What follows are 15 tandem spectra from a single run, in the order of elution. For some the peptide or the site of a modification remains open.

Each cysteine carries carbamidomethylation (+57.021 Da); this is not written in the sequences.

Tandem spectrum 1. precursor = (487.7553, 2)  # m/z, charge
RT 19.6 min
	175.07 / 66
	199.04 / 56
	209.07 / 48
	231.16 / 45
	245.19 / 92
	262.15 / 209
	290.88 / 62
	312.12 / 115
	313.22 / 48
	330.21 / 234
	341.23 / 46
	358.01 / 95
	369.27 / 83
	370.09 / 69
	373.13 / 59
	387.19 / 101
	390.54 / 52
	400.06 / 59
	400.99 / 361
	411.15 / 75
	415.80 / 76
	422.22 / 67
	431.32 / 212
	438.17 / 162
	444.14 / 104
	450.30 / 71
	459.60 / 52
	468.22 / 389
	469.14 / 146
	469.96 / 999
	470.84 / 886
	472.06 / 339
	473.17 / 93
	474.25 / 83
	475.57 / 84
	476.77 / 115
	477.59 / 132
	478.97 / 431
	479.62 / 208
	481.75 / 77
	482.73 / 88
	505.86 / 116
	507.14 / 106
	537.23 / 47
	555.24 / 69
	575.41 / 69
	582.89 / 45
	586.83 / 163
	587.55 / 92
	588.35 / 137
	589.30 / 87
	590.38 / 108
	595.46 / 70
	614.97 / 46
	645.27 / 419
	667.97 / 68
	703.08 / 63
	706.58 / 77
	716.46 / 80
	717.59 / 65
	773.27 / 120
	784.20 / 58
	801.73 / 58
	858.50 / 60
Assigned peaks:
478.97	prec-H2O++
645.27	y6
468.22	b7-H2O
330.21	b5
262.15	y2
469.14	b7-H2O 13C
588.35	y5
312.12	b5-H2O
387.19	b6
716.46	y7
175.07	y1
231.16	a4
Putative peptide: GGSGAGVNISR
Confidence: 0.98
Chemical formula: C38H67N15O15
Precursor error: +2.0 ppm
Intensity explained: 26%
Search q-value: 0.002
Taxon: Cutibacterium granulosum
Observed mass: 973.496 Da

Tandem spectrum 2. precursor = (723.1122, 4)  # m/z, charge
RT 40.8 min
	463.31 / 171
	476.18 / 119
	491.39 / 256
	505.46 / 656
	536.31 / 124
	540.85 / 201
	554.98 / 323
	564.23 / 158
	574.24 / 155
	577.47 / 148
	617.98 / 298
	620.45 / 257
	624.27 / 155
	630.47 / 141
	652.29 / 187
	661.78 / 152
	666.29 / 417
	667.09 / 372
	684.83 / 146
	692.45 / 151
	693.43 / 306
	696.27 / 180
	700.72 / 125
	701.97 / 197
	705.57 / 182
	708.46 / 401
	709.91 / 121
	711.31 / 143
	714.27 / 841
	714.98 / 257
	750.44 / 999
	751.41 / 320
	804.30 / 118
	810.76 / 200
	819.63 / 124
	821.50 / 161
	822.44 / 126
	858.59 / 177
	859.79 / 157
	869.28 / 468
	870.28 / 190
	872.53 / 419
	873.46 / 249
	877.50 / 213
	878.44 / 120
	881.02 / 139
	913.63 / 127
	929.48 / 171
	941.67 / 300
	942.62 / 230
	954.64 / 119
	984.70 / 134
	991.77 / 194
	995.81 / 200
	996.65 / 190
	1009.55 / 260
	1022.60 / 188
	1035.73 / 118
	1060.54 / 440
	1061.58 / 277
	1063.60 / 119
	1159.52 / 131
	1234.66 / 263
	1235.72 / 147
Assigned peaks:
750.44	y7
714.27	b22+++
869.28	b17++
872.53	y17++
751.41	y7 13C
693.43	y6
991.77	b20++
1022.60	y11
463.31	y4
821.50	y8
564.23	y5
577.47	y12++
819.63	b16++
Putative peptide: ATIGGRPVHVASQDFTVMGGSAGETQSTK
Confidence: 0.90
Chemical formula: C121H197N37O43S
Precursor error: +3.8 ppm
Intensity explained: 30%
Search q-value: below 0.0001
Taxon: Cutibacterium granulosum
Observed mass: 2888.420 Da

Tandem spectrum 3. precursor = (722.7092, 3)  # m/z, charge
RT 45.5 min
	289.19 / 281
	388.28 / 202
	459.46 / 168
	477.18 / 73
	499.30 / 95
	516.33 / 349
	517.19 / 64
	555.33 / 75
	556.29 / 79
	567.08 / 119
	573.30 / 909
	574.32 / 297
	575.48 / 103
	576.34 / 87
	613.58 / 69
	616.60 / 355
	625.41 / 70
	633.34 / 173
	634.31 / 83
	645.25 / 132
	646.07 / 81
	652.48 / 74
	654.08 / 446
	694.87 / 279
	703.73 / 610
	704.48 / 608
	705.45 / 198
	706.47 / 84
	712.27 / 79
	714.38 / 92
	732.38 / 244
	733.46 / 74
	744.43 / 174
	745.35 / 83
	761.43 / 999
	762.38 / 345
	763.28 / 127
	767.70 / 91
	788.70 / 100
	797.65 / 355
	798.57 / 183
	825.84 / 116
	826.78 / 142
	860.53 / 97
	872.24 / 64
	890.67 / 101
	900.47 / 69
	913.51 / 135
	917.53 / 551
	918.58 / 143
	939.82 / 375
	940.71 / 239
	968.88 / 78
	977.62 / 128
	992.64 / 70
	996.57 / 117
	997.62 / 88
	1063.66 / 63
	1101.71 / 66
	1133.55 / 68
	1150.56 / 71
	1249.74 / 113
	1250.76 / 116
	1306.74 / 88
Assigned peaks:
761.43	y7
573.30	y5
703.73	b15++
704.48	y6
917.53	y9
654.08	b14++
939.82	b20++
616.60	y13++
797.65	b17++
516.33	y4
762.38	y7 13C
574.32	y5 13C
289.19	y2
694.87	b15-NH3++ or b15-H2O++
732.38	b16++
388.28	y3
705.45	y6 13C
744.43	y7-NH3
459.46	y9++ or b9-H2O++
918.58	y9 13C
996.57	b21++
1249.74	b13
860.53	y8
499.30	b5
1306.74	b14
745.35	y7-NH3 13C
556.29	y5-NH3
555.33	y5-H2O
1150.56	b12
992.64	b10
625.41	b13++
900.47	y9-NH3
1133.55	b12-NH3
517.19	y4 13C
1063.66	b11
Putative peptide: SNAILLAHDGASVGVGMGQVNR
Confidence: 0.99
Chemical formula: C90H152N30O30S
Precursor error: +2.1 ppm
Intensity explained: 75%
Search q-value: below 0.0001
Taxon: Cutibacterium granulosum
Observed mass: 2165.106 Da

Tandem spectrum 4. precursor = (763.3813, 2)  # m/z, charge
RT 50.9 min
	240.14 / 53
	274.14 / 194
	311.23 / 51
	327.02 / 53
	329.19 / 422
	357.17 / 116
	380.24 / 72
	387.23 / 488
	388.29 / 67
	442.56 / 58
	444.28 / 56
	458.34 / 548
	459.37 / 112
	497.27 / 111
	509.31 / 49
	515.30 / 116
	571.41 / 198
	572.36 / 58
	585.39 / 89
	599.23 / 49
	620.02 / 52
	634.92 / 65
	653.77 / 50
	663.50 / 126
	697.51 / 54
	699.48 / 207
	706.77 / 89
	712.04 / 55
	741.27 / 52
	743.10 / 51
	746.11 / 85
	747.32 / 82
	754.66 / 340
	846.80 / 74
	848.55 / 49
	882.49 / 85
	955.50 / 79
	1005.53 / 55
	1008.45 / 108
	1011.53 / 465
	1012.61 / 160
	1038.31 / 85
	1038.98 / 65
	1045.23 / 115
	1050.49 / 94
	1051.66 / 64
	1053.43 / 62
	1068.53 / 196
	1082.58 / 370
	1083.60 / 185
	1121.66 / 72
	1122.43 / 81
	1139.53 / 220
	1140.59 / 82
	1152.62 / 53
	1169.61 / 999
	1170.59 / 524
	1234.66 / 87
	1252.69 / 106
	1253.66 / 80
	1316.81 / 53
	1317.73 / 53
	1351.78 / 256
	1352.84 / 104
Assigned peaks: nothing assigned
Putative peptide: no peptide assigned
Observed mass: 1524.748 Da

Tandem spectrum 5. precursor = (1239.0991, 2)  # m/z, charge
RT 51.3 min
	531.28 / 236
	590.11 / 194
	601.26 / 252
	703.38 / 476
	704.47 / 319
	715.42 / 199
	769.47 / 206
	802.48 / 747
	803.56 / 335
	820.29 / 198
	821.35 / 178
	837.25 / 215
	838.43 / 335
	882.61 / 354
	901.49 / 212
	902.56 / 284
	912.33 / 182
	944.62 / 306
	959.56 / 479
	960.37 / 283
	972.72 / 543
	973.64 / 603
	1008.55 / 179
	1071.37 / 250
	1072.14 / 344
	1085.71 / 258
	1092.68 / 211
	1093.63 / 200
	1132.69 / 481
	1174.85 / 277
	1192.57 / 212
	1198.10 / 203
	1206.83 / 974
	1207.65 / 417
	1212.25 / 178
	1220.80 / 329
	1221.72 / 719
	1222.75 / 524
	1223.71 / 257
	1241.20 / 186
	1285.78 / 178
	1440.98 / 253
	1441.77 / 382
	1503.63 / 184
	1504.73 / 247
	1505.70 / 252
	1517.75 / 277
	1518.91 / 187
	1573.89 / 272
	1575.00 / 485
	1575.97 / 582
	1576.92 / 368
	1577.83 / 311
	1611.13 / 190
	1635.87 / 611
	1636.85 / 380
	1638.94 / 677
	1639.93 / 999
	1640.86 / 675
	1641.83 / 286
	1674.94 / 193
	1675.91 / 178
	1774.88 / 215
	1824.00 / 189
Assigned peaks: nothing assigned
Putative peptide: unidentified
Observed mass: 2476.184 Da

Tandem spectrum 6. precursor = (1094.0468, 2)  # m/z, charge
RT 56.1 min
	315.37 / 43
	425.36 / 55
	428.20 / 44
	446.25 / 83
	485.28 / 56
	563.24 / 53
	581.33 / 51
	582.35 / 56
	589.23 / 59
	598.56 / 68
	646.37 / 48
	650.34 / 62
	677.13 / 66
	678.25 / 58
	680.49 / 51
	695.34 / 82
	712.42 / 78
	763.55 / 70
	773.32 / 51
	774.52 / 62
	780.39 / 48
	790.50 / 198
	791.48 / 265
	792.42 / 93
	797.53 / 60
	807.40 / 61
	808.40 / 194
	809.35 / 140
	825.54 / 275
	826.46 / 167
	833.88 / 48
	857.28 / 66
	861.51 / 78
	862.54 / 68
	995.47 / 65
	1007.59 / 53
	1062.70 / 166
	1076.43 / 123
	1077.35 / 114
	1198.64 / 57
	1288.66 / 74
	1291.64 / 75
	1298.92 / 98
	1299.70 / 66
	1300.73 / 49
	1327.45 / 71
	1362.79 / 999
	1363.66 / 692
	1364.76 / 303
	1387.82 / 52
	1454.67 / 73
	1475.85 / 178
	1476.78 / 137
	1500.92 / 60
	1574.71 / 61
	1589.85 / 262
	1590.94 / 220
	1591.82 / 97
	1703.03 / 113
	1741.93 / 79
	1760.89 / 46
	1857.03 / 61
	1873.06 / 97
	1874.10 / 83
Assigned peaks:
1362.79	y13
1363.66	y13 13C
825.54	b8
1589.85	y15
1590.94	y15 13C
790.50	y8
808.40	b8-NH3
1475.85	y14
826.46	b8 13C
1476.78	y14 13C
1703.03	y16
1873.06	b18
1874.10	b18 13C
446.25	y4
695.34	b7-NH3
1741.93	b17
712.42	b7
861.51	y9
1454.67	b14
598.56	b6
807.40	b8-H2O
797.53	a8
1198.64	b11
485.28	b5
581.33	b6-NH3
646.37	y6
315.37	y3
Putative peptide: AGLNEINLPEM(+15.99)QAGSSIMPAK
Confidence: 0.99
Chemical formula: C92H155N25O32S2
Precursor error: +3.6 ppm
Intensity explained: 60%
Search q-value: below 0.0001
Taxon: Cutibacterium granulosum
Observed mass: 2186.079 Da

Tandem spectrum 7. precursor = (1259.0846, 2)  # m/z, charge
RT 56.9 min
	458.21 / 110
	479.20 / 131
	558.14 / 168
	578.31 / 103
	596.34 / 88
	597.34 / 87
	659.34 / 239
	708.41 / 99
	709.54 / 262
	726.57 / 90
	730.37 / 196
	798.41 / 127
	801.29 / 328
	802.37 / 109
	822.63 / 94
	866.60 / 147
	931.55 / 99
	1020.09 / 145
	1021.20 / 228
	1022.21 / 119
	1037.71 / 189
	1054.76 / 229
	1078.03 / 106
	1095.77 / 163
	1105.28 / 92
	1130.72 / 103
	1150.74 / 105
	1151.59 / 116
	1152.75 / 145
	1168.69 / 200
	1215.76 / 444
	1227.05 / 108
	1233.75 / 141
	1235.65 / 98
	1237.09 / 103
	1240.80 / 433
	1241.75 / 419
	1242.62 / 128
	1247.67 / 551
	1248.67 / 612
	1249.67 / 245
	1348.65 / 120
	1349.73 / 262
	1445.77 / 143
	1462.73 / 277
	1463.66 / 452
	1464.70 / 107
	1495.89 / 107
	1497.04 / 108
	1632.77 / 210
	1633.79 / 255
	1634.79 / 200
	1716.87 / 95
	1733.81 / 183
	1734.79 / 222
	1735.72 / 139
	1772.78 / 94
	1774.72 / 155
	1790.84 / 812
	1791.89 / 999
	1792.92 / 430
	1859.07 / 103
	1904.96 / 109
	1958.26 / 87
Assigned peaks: nothing assigned
Putative peptide: unidentified
Observed mass: 2516.155 Da

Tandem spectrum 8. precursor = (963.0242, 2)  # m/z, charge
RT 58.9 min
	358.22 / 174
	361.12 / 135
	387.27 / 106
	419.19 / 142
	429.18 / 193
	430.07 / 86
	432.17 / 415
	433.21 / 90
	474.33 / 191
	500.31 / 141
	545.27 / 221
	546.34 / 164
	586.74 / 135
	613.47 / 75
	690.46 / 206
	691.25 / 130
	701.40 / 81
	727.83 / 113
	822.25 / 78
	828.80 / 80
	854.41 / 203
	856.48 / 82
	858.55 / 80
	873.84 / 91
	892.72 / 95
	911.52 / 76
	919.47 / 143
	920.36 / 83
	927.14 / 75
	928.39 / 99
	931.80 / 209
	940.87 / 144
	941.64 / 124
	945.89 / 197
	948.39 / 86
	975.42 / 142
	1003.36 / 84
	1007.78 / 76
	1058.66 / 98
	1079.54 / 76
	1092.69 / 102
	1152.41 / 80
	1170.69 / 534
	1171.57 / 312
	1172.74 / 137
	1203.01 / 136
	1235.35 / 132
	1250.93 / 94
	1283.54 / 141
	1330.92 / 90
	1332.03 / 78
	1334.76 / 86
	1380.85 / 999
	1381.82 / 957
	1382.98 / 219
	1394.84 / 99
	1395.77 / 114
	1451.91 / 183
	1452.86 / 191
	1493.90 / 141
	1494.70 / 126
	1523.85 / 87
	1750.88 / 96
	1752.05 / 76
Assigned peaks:
1380.85	y13
1381.82	y13 13C
1170.69	y11
1171.57	y11 13C
545.27	b6
690.46	y7
1452.86	y14 13C
474.33	b5
1451.91	y14
358.22	y3-H2O
1750.88	b18
1334.76	b13
1752.05	b18 13C
Putative peptide: FALAAAPIPVHFVTGGNSR
Confidence: 0.95
Chemical formula: C89H137N25O23
Precursor error: +1.0 ppm
Intensity explained: 41%
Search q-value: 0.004
Taxon: Cutibacterium granulosum
Observed mass: 1924.034 Da

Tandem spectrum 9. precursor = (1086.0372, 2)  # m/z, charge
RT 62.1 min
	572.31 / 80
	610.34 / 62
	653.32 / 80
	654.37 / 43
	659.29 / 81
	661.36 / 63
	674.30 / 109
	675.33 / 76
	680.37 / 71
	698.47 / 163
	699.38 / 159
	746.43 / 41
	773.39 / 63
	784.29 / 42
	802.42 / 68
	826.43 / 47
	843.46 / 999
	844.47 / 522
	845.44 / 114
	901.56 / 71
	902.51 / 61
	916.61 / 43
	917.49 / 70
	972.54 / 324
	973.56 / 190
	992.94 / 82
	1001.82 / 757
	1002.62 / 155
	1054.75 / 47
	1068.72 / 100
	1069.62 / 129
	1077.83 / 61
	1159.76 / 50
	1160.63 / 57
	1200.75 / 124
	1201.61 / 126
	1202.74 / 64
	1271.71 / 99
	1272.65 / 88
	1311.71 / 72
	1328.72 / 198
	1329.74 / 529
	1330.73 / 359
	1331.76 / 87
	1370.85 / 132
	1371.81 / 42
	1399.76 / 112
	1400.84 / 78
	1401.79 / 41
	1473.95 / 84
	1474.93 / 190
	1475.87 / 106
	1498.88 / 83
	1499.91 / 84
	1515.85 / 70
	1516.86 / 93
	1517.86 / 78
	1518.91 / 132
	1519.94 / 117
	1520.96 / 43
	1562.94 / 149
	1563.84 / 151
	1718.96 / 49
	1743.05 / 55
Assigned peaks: nothing assigned
Putative peptide: not identified
Observed mass: 2170.060 Da

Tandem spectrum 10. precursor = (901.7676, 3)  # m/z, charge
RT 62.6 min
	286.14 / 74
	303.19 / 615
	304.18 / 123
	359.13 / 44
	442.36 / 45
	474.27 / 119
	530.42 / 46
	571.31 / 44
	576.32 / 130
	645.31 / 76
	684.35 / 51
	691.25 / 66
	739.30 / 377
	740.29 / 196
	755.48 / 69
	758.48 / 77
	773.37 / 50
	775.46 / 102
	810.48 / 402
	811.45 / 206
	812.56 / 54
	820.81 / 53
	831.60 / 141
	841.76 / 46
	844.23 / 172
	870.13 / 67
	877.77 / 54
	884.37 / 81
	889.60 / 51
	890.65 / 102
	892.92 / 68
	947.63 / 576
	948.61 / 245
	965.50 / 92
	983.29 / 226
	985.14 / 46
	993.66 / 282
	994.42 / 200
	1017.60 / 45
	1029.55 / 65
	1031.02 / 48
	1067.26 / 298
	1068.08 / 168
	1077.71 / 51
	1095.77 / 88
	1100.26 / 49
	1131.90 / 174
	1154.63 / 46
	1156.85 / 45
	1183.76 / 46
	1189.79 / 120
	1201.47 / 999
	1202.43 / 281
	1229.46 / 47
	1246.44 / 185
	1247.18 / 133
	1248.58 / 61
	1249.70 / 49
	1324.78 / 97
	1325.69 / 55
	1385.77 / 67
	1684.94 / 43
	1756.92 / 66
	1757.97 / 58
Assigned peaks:
1201.47	b22++
303.19	y2
947.63	b17++ or y8
810.48	y7
739.30	y6
1067.26	y19++
993.66	y18++
983.29	b18++
811.45	y7 13C
740.29	y6 13C
1246.44	y22++
1131.90	y20++
844.23	y15++
576.32	y5
474.27	y8++
775.46	b7 or y14++
1324.78	b12
758.48	b7-NH3
870.13	b16-H2O++
1756.92	b16
1029.55	y9-NH3
1248.58	y11
1757.97	b16 13C
1325.69	b12 13C
1249.70	y11 13C
1154.63	b10
442.36	b4
1017.60	b9
571.31	b5
Putative peptide: VLNDEFGIEHGIMTTVHAYTGDQR
Confidence: 0.99
Chemical formula: C117H179N33O39S
Precursor error: +1.9 ppm
Intensity explained: 66%
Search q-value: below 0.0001
Taxon: Cutibacterium granulosum
Observed mass: 2702.281 Da

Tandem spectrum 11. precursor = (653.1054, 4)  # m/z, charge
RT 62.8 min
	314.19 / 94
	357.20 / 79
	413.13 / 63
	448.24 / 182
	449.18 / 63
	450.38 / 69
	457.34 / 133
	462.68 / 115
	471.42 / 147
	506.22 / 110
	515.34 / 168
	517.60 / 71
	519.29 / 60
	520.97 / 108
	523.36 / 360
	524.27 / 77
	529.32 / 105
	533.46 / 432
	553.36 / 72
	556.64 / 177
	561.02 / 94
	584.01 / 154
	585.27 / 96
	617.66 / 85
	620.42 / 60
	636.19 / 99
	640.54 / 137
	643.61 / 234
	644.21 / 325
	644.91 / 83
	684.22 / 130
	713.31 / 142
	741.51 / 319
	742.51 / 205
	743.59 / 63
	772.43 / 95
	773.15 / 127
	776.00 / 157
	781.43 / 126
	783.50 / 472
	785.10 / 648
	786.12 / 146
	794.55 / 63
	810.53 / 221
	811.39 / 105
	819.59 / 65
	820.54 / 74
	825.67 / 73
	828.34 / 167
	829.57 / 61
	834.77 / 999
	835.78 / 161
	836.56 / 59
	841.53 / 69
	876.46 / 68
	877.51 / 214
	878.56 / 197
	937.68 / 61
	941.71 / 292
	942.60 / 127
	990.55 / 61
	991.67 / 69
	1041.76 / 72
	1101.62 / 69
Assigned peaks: nothing assigned
Putative peptide: no confident match
Observed mass: 2608.392 Da

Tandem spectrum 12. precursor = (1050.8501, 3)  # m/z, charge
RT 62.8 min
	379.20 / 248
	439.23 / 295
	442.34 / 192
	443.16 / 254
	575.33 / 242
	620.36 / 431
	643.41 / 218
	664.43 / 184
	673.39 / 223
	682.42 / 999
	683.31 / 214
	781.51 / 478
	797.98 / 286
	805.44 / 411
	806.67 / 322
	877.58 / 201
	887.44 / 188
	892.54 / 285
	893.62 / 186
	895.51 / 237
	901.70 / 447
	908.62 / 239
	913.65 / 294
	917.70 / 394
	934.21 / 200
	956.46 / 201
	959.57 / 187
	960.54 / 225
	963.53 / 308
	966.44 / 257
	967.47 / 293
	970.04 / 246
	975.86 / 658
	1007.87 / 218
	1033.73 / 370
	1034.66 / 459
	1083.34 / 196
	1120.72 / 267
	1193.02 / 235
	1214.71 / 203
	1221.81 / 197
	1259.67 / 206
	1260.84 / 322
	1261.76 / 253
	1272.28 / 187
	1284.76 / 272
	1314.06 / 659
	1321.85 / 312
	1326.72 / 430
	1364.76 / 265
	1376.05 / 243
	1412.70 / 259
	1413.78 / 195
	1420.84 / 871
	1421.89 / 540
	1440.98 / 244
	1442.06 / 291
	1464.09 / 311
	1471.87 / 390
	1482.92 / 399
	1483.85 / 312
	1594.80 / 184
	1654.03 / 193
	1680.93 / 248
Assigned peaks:
1034.66	y9
805.44	y7
1680.93	b15
960.54	y17++
673.39	b6
1259.67	y11
442.34	y4
887.44	b8
Putative peptide: RSEDGQTIACLTNFSPNPQTQYSIGLPR
Confidence: 0.85
Lower-ranked matches: something unlisted 0.15
Chemical formula: C134H212N40O46S
Precursor error: +2.7 ppm
Intensity explained: 11%
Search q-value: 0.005
Observed mass: 3149.528 Da

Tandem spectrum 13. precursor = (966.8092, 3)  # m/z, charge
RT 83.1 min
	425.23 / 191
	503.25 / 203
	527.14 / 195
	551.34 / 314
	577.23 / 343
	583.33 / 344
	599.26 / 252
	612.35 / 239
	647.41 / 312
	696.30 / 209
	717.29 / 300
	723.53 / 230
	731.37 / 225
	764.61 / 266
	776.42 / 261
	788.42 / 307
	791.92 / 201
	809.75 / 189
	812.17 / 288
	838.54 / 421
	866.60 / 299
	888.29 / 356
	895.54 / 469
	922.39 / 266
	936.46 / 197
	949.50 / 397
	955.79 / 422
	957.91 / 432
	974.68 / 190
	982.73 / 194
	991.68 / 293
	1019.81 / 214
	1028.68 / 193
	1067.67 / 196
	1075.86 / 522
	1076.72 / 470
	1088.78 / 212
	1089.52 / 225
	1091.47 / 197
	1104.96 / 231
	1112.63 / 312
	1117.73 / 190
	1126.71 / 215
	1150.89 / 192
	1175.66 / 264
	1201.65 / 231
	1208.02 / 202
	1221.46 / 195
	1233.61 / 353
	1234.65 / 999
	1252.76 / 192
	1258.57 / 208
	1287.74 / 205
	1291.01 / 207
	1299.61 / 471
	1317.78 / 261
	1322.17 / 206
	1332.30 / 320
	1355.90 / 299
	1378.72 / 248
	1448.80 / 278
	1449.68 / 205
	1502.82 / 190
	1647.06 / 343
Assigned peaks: nothing assigned
Putative peptide: no reliable match
Observed mass: 2897.406 Da

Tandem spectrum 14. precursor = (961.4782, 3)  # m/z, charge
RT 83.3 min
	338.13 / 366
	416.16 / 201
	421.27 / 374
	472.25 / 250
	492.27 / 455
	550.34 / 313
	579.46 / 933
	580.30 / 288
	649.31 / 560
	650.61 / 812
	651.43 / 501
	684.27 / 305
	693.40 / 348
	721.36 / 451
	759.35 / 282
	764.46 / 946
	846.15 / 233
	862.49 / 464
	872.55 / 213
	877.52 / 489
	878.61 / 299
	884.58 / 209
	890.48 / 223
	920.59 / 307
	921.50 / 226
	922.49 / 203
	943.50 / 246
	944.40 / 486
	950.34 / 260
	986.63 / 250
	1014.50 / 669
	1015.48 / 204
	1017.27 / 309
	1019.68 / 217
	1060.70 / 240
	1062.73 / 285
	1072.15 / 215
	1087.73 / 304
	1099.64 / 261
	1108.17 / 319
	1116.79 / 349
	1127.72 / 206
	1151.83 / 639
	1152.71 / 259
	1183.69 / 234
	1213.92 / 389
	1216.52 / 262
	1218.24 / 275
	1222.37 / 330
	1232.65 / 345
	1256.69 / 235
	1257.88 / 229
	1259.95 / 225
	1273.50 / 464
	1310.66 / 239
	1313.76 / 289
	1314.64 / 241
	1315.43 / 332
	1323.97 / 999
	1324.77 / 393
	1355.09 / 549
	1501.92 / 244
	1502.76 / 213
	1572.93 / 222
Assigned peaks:
1323.97	y24++
764.46	y6
1014.50	y8
649.31	y5
1355.09	b25++
877.52	y7
1273.50	y23++
338.13	b3
550.34	y4
1313.76	y11
943.50	y17++
1314.64	y11 13C
1310.66	b12
1256.69	y10
1257.88	y10 13C
1127.72	y9
1015.48	y8 13C
Putative peptide: VHTDEETGQTIVAGMGELHLDVFIDR
Confidence: 0.90
Chemical formula: C124H196N34O43S
Precursor error: +7.3 ppm
Intensity explained: 32%
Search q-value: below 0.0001
Taxon: Cutibacterium granulosum
Observed mass: 2881.413 Da

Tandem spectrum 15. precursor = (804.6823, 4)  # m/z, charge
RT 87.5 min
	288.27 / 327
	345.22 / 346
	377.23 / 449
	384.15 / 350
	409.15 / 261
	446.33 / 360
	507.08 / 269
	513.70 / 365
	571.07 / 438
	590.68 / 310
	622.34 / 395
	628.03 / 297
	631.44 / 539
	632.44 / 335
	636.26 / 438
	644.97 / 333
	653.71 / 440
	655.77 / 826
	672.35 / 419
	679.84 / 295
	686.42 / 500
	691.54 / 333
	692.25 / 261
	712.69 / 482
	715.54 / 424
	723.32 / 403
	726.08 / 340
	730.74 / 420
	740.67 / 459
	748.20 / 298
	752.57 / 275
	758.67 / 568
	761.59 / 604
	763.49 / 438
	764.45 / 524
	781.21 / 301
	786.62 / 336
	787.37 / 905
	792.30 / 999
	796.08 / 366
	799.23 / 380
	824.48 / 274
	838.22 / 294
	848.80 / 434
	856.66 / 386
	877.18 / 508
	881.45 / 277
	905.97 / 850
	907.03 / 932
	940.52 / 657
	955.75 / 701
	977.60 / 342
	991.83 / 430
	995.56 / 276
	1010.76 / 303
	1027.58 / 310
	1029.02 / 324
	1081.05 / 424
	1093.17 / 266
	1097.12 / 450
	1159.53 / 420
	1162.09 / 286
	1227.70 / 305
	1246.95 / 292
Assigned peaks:
792.30	y15++
905.97	y17++
955.75	y18++
848.80	y16++
1159.53	b12
384.15	b4
1029.02	y19++
628.03	y11++
1093.17	y21++
Putative peptide: KGVVSSIVNFGAFVDLGGVDGLVHVSELSWK
Confidence: 0.85
Lower-ranked matches: something unlisted 0.15
Chemical formula: C148H231N37O43
Precursor error: -0.8 ppm
Intensity explained: 17%
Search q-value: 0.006
Taxon: Cutibacterium granulosum
Observed mass: 3214.700 Da

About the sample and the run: Sample species: Cutibacterium granulosum DSM 20700. The digest was prepared with trypsin. Instrument and fragmentation method: Orbitrap Fusion Lumos, CID. MS2 resolution: low (0.5 m/z tolerance).